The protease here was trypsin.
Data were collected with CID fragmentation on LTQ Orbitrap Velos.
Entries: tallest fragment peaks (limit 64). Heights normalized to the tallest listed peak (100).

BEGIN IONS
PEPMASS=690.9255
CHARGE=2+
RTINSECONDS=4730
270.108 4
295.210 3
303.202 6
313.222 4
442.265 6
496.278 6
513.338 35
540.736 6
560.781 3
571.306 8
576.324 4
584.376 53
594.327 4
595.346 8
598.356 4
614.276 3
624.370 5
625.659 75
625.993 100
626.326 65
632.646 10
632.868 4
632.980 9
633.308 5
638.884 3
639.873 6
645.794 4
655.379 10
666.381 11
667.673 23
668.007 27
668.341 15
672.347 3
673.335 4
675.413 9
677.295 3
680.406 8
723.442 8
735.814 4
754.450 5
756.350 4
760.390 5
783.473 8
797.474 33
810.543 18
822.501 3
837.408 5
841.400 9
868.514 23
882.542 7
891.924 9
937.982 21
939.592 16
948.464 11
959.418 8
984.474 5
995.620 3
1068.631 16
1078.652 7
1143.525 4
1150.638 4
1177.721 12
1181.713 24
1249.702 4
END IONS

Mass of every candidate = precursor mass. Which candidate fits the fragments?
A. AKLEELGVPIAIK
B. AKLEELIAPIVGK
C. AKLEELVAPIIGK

Select B (AKLEELIAPIVGK). The counts of b and y ions that match are 7 for A, 14 for B and 9 for C.

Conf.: very high, 99%
Fragment ions: 584.38 (y6), 513.34 (y5), 797.47 (b7), 1181.71 (y11), 868.51 (b8), 810.54 (y8), 1068.63 (y10), 939.59 (y9), 1177.72 (b11), 666.38 (b6-H2O), 571.31 (b5), 1078.65 (b10), 303.20 (y3), 442.27 (b4), 313.22 (b3), 295.21 (b3-H2O)